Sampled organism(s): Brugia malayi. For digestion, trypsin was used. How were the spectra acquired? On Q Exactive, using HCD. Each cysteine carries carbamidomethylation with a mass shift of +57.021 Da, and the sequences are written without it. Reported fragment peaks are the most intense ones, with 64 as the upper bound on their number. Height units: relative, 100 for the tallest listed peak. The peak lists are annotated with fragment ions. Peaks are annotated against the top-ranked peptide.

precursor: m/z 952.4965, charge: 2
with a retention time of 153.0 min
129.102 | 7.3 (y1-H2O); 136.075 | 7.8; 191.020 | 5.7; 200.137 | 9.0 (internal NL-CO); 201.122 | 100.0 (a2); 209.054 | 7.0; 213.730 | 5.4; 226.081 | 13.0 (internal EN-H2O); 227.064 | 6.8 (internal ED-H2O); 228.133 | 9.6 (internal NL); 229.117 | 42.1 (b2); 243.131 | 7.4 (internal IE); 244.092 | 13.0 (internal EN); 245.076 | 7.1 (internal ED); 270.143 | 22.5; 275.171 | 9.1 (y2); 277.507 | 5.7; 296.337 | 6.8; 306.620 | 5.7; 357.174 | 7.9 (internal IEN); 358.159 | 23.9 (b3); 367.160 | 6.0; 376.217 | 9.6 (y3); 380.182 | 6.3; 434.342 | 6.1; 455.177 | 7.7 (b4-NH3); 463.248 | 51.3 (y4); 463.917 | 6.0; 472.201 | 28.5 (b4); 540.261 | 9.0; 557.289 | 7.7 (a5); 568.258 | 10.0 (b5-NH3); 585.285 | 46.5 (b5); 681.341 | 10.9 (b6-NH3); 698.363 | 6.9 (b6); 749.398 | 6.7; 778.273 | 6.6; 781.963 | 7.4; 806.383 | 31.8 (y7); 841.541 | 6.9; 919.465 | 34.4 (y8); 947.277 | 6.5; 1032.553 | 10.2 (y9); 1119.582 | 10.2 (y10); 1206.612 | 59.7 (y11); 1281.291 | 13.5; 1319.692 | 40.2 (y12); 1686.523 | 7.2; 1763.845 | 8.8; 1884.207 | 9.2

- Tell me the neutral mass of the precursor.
  1902.978 Da = 2 × (m/z − 1.00728).

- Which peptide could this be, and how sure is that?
  DIENLLSSLIEDVSTQK
Confidence: confident

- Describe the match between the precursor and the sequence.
  We calculate m/z 952.4966, so the error is -0.1 ppm.

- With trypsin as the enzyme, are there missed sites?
  No.